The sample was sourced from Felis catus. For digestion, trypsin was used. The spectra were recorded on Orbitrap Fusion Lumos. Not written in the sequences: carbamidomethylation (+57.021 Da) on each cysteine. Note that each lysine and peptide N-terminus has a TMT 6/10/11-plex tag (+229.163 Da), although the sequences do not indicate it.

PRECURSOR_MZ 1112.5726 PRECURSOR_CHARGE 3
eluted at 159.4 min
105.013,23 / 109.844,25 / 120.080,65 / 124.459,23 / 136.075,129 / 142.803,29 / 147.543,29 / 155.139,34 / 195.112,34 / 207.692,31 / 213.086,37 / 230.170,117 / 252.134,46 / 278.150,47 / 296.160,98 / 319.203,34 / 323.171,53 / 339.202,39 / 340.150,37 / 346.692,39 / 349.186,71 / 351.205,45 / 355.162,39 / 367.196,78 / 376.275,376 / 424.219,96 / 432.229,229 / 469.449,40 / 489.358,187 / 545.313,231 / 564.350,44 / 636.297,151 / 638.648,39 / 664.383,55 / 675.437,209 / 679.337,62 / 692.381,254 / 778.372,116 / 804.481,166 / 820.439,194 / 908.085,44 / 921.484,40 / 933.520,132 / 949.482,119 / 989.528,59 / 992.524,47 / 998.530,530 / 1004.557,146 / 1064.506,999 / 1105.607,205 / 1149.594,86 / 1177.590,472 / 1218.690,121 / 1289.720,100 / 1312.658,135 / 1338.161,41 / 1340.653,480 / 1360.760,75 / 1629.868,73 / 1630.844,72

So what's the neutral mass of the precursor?
M = (m/z − 1.00728) × 3 = 3334.696 Da.

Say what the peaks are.
y1 +K (376.275); y2 +L (489.358); y3 +W (675.437); y4 +E (804.481); y5 +E (933.520); y6 +A (1004.557); y7 +T (1105.607); y8 +L (1218.690); y9 +A (1289.720); y10 +A (1360.760); y13 +GPD (1629.868); y17++ (998.530); b2 +SD (432.229); b3 +L (545.313); b4 +F (692.381); b5 +Q (820.439); b6 +E (949.482); b7 +D (1064.506); b8 +L (1177.590); b9 +Y (1340.653); y17-H2O++ (989.528); a4 (664.383); a6 (921.484); a8 (1149.594); a9 (1312.658); int. PP (195.112); int. PD (213.086); int. PPT-H2O (278.150); int. PPT (296.160); int. PDAA (355.162); int. PPTA (367.196); int. PPTAG (424.219); imm F (120.080); imm Y (136.075); tag ion (230.170)

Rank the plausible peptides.
SDLFQEDLYPPTAGPDAALTAEEWLK (99%)

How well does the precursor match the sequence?
We calculate m/z 1112.5744, so the error is -1.7 ppm.